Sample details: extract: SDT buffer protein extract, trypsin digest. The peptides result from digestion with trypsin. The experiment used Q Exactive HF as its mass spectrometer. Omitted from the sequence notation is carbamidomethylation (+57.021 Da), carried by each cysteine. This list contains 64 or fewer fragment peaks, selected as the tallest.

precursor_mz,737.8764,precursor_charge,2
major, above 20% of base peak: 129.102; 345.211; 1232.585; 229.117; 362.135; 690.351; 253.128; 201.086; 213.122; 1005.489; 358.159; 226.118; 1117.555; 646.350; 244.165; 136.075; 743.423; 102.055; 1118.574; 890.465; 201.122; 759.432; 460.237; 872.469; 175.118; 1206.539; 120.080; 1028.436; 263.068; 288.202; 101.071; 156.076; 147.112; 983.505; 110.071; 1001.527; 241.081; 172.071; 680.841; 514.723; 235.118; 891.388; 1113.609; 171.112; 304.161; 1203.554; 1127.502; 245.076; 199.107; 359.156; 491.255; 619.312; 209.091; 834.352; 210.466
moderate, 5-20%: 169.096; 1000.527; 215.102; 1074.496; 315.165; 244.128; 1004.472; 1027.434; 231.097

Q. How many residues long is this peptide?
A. 13 amino acid residues.

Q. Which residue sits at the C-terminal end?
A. K, that is, lysine.

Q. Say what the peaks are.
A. 101.071 (Q immonium), 102.055 (E immonium), 129.102 (y1-H2O), 147.112 (y1), 215.102 (b2), 345.211 (y3), 362.135 (b3), 460.237 (y4), 743.423 (y7), 872.469 (y8), 983.505 (y9-NH3), 1000.527 (y9), 1113.609 (y10)

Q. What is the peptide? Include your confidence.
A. VDM(ox)IQEGIIDPTK [0.99]

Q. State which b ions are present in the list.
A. b2 and b3.

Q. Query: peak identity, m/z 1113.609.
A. m/z 1113.609: y10, the last 10 residues (IQEGIIDPTK), charge 1+.

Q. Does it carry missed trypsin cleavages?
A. Count: 0.

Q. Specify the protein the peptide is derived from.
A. 60 kDa heat shock protein, mitochondrial-like (LOC116296731, A0A6P8HZE9, Actinia tenebrosa), residues 520 to 532.